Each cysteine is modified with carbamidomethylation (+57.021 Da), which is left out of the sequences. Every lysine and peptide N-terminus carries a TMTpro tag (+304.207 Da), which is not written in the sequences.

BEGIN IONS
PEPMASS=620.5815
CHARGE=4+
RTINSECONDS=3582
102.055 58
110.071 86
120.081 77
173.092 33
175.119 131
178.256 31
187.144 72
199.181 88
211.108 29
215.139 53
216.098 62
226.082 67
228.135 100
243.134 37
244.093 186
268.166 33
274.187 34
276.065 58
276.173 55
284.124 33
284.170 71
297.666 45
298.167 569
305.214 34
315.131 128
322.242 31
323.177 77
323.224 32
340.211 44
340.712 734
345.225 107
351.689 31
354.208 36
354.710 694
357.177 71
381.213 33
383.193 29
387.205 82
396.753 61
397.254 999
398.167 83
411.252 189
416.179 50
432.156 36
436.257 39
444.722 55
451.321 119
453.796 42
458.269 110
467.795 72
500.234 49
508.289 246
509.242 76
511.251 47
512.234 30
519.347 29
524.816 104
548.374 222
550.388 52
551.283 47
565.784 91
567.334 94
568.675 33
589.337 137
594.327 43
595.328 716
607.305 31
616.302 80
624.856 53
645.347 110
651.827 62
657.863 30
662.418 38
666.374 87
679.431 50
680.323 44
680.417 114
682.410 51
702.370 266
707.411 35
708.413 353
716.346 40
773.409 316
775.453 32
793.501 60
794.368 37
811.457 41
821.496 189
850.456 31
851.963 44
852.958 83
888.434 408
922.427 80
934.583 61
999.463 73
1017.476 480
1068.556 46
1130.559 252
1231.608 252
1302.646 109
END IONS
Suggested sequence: H[Oxidation]HLIINEATLEDAGHYAVR 85%
Precursor mass error: +1.2 ppm | Backbone bonds with an ion: 18 of 18 | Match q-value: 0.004 | Protein match: Myosin-binding protein C, cardiac-type (Mybpc3, O70468) | Position in protein: 506-524 | Protein's organism: Mus musculus | Order taken from the database: none
Marked peaks: {"b2": 595.328, "b3^2": 354.710, "b2^2": 298.167, "y9": 1017.476, "y8": 888.434, "b3": 708.413, "y7": 773.409, "y6": 702.370, "y11": 1231.608, "y10": 1130.559, "y4": 508.289, "b4": 821.496, "b4^2": 411.252, "internal NE": 244.093, "b7^2": 589.337, "y1": 175.119, "internal NEA": 315.131, "a3": 680.417, "y5": 645.347, "b1": 458.269, "y12": 1302.646, "y3": 345.225, "b6^2": 524.816, "internal IN": 228.135, "a2": 567.334, "y10^2": 565.784, "b9-H2O^2": 666.374, "immonium H": 110.071, "y7^2": 387.205, "y11^2": 616.302, "y5^2": 323.177, "y9^2": 509.242, "y9-H2O": 999.463, "b5^2": 467.795, "internal TL-CO": 187.144, "internal INE": 357.177, "internal NE-H2O": 226.082, "internal NE-CO": 216.098, "y12^2": 651.827, "b5": 934.583, "a4": 793.501, "immonium E": 102.055, "y8^2": 444.722, "internal TL": 215.139, "b8^2": 624.856, "internal NEAT": 416.179, "y9-H2O^2": 500.234, "y13^2": 716.346, "internal LE": 243.134, "tag ion": 305.214, "y2": 274.187, "internal AT": 173.092, "y6^2": 351.689, "y11-H2O^2": 607.305}

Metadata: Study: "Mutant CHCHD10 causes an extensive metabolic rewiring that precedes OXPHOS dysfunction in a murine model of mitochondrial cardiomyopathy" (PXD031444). The sample was taken from Mus musculus. Recorded for this sample: material: heart. Enzyme: trypsin. Spectra from Orbitrap Fusion Lumos, fragmentation method HCD.